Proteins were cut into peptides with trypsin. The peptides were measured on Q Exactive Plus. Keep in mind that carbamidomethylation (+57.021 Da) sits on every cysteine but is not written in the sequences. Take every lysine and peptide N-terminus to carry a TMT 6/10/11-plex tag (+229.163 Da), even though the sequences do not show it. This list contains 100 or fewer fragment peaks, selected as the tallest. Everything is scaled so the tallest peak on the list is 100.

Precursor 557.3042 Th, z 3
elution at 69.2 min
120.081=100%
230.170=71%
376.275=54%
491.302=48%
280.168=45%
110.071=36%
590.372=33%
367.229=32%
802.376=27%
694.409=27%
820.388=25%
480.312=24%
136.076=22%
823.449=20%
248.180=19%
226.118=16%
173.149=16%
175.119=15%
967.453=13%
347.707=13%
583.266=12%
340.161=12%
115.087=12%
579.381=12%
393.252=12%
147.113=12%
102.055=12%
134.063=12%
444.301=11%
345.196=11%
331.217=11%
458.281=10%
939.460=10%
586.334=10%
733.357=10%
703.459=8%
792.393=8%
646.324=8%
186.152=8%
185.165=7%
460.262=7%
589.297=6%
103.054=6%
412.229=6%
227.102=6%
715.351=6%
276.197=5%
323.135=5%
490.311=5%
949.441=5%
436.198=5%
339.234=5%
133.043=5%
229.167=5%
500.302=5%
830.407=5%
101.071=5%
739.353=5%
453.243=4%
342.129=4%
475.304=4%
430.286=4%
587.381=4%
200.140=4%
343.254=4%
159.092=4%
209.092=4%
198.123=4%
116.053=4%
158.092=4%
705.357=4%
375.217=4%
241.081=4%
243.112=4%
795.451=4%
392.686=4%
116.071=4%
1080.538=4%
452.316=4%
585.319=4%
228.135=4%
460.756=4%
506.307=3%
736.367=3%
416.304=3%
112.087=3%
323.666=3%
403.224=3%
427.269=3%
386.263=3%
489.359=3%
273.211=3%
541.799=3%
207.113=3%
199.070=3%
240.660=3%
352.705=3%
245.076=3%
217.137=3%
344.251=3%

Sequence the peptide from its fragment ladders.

Precursor record: m/z 557.3042 | charge 3+ | neutral mass 1668.891 Da.

y series, read from the C-terminus, beginning at water plus a proton (19.018):
y1 376.275: +357.257 = K(+229.16)
y2 491.302: +115.027 = D
y3 590.372: +99.070 = V
y4 703.459: +113.087 = L/I
Difference between MH+ and the last y ion: 966.44 = a gap, not read here

Take a proton (1.007) as the start and read the b series from the N-terminus:
b1 331.217: +330.210 = T with the terminal +229.16
b2 460.262: +129.045 = E
b3 589.297: +129.035 = E
b4 646.324: +57.027 = G
b5 733.357: +87.033 = S
b6 820.388: +87.031 = S
b7 967.453: +147.065 = F
b8 1080.538: +113.085 = L/I
Spacing between the final b ion and MH+ minus water: 571.35 = a gap, not read here

Match = TEEGSSFLVDK, mass (calc.) = 1668.898 Da. The mass differences alone cannot distinguish L from I.

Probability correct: 0.99
Peaks accounted for:
102.055,imm(E)
120.081,imm(F)
230.170,cleaved tag
331.217,b1
376.275,y1
460.262,b2
491.302,y2
589.297,b3
590.372,y3
646.324,b4
703.459,y4
705.357,a5
715.351,b5-18
733.357,b5
792.393,a6
802.376,b6-18
820.388,b6
939.460,a7
949.441,b7-18
967.453,b7
1080.538,b8
Probably mixed in: DLQEDTGVFTCR (3+, m/z 557.27): y1 175.119, y3 436.198, b2 458.281, y4 583.266, y6 739.353, b5 830.407